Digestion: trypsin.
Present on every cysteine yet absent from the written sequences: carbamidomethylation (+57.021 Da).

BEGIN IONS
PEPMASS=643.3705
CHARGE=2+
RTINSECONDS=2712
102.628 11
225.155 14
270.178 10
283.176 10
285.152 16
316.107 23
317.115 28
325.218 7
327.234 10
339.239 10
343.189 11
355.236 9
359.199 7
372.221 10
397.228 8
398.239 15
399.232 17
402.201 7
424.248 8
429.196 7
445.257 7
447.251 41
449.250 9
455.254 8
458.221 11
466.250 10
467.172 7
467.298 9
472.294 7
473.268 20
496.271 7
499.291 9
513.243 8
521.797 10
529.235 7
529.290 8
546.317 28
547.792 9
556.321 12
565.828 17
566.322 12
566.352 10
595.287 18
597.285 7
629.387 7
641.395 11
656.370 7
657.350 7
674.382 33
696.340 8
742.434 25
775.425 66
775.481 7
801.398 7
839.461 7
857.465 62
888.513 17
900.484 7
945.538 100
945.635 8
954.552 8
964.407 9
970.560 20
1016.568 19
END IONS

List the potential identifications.
1) GVLAGLTQVSNVK (0.99)

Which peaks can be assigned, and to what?
945.538 (y9+); 775.425 (y7+); 447.251 (y4+); 674.382 (y6+); 546.317 (y5+); 473.268 (y9++); 1016.568 (y10+); 888.513 (y8+); 398.239 (b5+); 556.321 (y11-H2O++); 343.189 (y3-NH3+); 270.178 (b3+); 529.290 (y5-NH3+); 656.370 (y6-H2O+); 657.350 (y6-NH3+)